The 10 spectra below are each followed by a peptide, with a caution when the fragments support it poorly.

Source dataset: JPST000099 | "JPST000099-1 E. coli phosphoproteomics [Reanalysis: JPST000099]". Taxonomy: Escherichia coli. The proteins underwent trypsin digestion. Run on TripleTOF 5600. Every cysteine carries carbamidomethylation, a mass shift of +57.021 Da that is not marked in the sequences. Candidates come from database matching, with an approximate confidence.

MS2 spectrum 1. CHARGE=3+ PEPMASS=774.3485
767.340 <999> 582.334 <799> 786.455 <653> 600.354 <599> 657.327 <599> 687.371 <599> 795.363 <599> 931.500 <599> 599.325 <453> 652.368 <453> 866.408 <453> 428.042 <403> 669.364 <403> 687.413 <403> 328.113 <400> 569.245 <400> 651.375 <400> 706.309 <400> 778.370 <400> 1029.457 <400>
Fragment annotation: {"int PDD": 328.113, "y5-18": 582.334, "y5": 600.354, "y6-98": 669.364, "b7-18": 706.309, "y6": 767.340, "b8": 795.363, "y7": 866.408, "y8-98": 931.500, "y8": 1029.457}
Top hit: SADSSYLAGPDDIYVS(ph)PSQIR 0.60; SADSSYLAGPDDIYVSPS(ph)QIR 0.30
From protein: Transcription termination factor Rho (rho, P0AG32)
Organism: Escherichia coli

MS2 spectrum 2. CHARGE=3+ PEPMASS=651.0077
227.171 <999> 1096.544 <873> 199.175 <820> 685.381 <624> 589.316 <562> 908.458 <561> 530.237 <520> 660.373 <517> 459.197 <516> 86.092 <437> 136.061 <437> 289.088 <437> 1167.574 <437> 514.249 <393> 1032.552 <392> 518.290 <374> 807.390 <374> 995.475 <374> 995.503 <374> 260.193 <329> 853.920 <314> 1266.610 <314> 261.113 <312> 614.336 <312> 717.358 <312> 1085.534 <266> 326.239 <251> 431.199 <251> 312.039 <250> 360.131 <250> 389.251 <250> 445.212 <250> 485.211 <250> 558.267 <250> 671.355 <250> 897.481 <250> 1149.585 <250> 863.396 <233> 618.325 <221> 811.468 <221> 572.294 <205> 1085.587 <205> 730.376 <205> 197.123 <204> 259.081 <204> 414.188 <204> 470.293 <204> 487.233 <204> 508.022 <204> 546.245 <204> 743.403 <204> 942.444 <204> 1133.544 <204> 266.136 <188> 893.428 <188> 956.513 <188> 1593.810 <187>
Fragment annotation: -
Top hit: none found

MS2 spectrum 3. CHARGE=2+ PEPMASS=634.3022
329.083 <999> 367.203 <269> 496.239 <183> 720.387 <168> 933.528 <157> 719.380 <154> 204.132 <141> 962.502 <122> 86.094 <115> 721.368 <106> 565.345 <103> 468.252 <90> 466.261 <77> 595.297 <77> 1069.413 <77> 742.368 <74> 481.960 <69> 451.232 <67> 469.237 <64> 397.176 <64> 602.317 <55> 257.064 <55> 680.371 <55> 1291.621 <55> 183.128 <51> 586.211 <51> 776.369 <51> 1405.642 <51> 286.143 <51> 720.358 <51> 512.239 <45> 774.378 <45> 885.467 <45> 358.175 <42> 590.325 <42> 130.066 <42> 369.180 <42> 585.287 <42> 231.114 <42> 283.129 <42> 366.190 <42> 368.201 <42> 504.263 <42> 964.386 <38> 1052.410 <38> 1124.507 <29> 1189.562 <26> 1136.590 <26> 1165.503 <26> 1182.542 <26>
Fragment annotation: {"y2": 204.132, "y5": 590.325, "y6": 719.380}
Top hit: NFSAEERETGK 0.55

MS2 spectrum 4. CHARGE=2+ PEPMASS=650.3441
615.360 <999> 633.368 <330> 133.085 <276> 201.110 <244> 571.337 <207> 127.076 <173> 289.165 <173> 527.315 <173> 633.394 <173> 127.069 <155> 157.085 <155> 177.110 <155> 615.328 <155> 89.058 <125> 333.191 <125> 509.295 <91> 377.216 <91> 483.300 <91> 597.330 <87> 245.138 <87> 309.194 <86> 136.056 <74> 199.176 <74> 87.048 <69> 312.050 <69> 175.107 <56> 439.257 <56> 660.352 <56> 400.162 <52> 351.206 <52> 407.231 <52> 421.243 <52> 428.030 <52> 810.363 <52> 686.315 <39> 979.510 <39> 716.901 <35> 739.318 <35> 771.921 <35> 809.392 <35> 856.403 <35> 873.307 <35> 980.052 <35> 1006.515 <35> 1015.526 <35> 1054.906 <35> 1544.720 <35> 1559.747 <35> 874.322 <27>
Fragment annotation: -
Top hit: not identified

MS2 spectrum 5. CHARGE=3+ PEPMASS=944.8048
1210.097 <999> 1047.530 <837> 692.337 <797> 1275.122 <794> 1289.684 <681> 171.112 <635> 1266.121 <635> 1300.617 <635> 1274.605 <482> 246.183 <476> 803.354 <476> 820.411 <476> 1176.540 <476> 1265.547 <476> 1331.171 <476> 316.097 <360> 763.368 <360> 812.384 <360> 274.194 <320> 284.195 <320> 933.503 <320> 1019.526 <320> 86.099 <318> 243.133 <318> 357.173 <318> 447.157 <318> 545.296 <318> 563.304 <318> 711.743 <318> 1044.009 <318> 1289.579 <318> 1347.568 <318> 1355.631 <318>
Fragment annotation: -
Top hit: unassigned

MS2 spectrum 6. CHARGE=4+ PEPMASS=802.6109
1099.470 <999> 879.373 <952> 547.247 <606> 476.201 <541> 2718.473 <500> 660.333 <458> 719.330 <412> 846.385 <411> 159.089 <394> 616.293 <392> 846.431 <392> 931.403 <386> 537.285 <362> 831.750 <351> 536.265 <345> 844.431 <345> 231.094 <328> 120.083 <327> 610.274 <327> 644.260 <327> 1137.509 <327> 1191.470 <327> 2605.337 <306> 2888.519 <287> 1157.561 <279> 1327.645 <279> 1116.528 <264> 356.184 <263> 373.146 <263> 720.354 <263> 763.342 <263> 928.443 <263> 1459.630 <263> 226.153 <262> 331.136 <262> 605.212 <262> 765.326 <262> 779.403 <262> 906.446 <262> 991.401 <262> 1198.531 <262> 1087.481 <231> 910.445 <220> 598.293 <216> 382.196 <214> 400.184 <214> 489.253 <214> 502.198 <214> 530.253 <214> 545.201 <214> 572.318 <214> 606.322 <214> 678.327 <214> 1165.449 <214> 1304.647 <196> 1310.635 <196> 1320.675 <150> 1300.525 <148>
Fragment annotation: {"immonium F": 120.083, "immonium W": 159.089, "b6-18^2": 356.184, "b5": 616.293, "y7": 879.373, "y15-18^2": 931.403, "y9": 1099.470, "y10": 1198.531, "b12-18": 1310.635}
Top hit: ERMAQLNSQNGVWSCTFVGYCSEVCPK 0.60

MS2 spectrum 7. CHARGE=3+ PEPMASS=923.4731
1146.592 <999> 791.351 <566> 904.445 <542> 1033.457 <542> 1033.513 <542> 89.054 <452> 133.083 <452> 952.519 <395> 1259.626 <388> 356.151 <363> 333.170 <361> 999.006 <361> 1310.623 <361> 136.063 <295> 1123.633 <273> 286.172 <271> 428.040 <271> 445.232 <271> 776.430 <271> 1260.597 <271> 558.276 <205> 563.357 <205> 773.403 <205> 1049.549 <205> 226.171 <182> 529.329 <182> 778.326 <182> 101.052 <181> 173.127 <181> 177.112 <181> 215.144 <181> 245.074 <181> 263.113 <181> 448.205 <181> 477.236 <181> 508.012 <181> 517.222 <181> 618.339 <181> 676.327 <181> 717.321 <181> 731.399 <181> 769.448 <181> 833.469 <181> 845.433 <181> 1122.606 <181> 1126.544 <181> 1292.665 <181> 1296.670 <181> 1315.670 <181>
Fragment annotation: -
Top hit: no peptide assigned

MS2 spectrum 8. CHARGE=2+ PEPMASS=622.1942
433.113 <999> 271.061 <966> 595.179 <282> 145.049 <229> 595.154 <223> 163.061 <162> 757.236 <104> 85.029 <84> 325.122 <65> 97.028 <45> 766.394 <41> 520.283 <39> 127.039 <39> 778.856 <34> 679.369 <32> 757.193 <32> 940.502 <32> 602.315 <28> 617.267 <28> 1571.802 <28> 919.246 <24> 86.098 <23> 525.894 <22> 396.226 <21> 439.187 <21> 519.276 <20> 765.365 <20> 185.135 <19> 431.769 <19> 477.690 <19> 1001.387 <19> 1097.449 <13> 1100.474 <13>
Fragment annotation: -
Top hit: none found

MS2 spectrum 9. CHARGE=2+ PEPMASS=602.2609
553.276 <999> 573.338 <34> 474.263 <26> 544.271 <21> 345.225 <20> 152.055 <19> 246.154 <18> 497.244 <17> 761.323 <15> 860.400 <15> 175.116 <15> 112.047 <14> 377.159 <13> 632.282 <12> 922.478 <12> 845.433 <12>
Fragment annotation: -
Top hit: unassigned

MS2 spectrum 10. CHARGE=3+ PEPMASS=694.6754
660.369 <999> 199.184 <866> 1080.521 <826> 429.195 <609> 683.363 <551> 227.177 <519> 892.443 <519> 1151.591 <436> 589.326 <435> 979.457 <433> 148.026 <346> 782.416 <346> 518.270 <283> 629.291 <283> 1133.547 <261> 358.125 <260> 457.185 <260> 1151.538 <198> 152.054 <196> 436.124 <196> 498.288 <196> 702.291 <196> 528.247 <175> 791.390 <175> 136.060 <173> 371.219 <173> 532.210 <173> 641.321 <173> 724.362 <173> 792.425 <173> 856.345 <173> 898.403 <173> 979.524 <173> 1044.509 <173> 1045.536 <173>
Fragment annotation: -
Top hit: no peptide assigned